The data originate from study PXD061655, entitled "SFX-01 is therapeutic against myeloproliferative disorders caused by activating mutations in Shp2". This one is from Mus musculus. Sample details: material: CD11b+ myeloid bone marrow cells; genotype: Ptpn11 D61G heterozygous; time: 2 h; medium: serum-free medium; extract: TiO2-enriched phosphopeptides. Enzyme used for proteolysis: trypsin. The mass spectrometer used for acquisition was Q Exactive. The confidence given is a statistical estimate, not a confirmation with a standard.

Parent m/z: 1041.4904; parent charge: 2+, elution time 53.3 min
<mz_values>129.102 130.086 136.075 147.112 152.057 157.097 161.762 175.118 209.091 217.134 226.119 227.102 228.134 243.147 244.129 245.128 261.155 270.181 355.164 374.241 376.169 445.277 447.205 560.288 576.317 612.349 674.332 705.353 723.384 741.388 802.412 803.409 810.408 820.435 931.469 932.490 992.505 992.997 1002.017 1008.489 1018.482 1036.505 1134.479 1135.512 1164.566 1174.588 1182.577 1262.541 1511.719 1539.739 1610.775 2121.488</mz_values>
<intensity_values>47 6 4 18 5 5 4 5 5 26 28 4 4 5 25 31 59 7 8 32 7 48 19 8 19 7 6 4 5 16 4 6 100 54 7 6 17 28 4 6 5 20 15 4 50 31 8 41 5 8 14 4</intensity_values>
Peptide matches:
  GVLADRES(+79.97)PEQPFMALNK	confident
Elemental formula: C87H141N24O31PS
Precursor mass error: +0.5 ppm
Intensity explained: 88%
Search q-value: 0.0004
Protein's organism: Mus musculus
Measured neutral mass: 2080.966 Da
Residues whose order the peaks leave open: G1-V2, A4-R6, P9-E10
Marked peaks:
  810.41 b8-H3PO4
  261.16 y2
  820.44 y7
  1164.57 b11-H3PO4
  445.28 y4
  129.10 a2
  1262.54 b11
  374.24 y3
  1174.59 y10
  245.13 int(PF)
  226.12 int(QP)
  217.13 int(PF-CO)
  244.13 y2-NH3
  1036.51 b10-H3PO4
  447.21 int(PFMA)
  576.32 y5
  147.11 y1
  992.51 precursor-H3PO4^2
  741.39 b7
  1134.48 b10
  1610.78 b15-H3PO4
  560.29 int(PFMAL)
  1539.74 b14-H3PO4
  376.17 int(PFM)
  612.35 b6
  931.47 y8-NH3
  270.18 b3
  130.09 y1-NH3
  674.33 int(PFMALN)
  803.41 y7-NH3
  209.09 int(PE-H2O)
  243.15 y2-H2O
  723.38 y6
  157.10 b2
  227.10 int(PE)
  228.13 int(LN)